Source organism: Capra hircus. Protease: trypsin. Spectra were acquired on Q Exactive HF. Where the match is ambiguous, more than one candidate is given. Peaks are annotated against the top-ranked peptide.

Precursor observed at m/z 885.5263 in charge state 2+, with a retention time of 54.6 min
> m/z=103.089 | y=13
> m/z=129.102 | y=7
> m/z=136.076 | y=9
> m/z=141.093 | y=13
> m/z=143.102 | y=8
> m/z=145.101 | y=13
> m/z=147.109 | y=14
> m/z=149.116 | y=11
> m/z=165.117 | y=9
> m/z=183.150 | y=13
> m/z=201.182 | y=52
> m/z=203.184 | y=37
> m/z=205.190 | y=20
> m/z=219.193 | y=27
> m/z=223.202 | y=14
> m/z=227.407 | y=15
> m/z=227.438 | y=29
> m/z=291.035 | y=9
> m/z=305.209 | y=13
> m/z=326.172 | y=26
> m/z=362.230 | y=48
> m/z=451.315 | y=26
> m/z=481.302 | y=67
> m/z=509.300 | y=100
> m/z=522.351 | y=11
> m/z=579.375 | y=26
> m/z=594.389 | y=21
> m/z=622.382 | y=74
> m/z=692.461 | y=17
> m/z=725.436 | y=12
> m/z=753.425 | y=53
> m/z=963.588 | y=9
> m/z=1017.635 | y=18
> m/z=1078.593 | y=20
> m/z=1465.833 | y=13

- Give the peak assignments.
  451.315: y1, 522.351: y2, 579.375: y3, 692.461: y4, 1017.635: y7, 362.230: b1, 509.300: b2, 622.382: b3, 753.425: b4, 1078.593: b7, 481.302: a2, 594.389: a3, 326.172: internal PLD, 305.209: tag ion

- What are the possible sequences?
  [+304.2054]-GFIMPLDLGAK[+304.2054] 0.99

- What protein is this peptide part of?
  D-2-hydroxyglutarate dehydrogenase, mitochondrial (LOC102191395, A0A452DT28), residues 136 to 146 (other genes whose proteins hold it: 4).

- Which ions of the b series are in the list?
  b1, b2, b3, b4 and b7.

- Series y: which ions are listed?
  y1, y2, y3, y4 and y7.

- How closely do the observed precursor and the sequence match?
  Taking 885.5258 as the calculated m/z, the error equals +0.5 ppm.